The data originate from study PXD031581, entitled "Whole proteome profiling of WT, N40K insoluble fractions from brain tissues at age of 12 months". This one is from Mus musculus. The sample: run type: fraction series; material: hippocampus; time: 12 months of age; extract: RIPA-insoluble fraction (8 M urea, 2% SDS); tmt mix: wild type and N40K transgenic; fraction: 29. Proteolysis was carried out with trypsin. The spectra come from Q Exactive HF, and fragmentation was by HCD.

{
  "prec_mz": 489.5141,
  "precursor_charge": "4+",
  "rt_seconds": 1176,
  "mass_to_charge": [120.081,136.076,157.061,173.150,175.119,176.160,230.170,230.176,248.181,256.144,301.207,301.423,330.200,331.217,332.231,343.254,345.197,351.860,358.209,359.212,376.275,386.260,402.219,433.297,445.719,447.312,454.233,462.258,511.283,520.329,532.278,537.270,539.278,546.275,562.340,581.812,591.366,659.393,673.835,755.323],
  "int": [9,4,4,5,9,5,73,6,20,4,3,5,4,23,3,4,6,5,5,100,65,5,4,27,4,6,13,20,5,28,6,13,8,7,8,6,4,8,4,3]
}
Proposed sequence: (tmt)-DGHPRDPSVSSASGK(tmt)
P(correct): 99%
Could also be: n/a
Mods: a TMT 6/10/11-plex tag on the N-terminus and a TMT 6/10/11-plex tag on K15 | Elemental formula: C76[13C]8H137N23[15N]2O28 | Calculated monoisotopic mass: 1954.0274 Da | Error: -0.1 ppm | From protein: CRK SH3-binding GNRP (Rapgef1, Q3UHC1) | Organism: Mus musculus | Neutral mass: 1954.027 Da
Assignments:
whole tag 230.170
b1 345.197
y1 376.275
b2 402.219
y2 433.297
b6-NH3++ 445.719
b6++ 454.233
a3 511.283
y3 520.329
b8-H2O++ 537.270
b3 539.278
b8++ 546.275
y4 591.366
b11-H2O++ 673.835